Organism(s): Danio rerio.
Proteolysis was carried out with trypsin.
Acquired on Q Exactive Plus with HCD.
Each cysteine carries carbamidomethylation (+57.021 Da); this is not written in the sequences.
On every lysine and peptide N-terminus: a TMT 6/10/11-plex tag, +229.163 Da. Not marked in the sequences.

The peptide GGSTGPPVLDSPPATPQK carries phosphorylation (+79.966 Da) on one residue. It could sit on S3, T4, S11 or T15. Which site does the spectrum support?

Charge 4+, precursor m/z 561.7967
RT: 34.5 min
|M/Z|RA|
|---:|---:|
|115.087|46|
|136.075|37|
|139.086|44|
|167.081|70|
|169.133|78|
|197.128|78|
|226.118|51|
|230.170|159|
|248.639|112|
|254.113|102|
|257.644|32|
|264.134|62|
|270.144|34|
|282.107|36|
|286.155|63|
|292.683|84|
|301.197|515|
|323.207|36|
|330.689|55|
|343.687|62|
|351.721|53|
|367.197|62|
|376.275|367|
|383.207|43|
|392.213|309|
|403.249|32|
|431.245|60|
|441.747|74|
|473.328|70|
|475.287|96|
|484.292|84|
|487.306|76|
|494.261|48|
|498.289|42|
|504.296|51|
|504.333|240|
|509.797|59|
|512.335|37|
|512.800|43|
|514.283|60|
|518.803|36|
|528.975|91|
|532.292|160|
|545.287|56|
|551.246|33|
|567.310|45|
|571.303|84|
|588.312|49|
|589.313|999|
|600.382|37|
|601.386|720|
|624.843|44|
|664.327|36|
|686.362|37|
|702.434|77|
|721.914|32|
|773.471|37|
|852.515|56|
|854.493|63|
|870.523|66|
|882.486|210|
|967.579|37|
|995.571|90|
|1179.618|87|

Site assignment: S11 (GGSTGPPVLDS[+79.9663]PPATPQK). y7^2 at 484.292, y4 at 702.434 and y6 at 870.523 can be explained by S11 but not by T15. The signal assigned to b4 at 532.292, b5 at 589.313 and b8 at 882.486 is compatible with S11 and not with T4. S11 accounts for b4 at 532.292, b5 at 589.313 and b8 at 882.486, which S3 cannot do.

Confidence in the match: 0.99
Assignments:
ion	m/z
int(PV-CO)	169.133
int(PV)	197.128
int(PQ)	226.118
tag ion	230.170
int(PAT)	270.144
y3-NH3^2	292.683
y3^2	301.197
y4^2	351.721
int(PPAT)	367.197
y1	376.275
a3	403.249
b3	431.245
y7-H2O^2	475.287
y7^2	484.292
y2-NH3	487.306
a4	504.296
y2	504.333
b4-H2O	514.283
y8-H3PO4^2	518.803
b4	532.292
b5-H2O	571.303
b5	589.313
y3	601.386
b6	686.362
y4	702.434
y5	773.471
y6-H2O	852.515
a8	854.493
y6	870.523
b8	882.486
y7	967.579
b9	995.571
b11-H3PO4	1179.618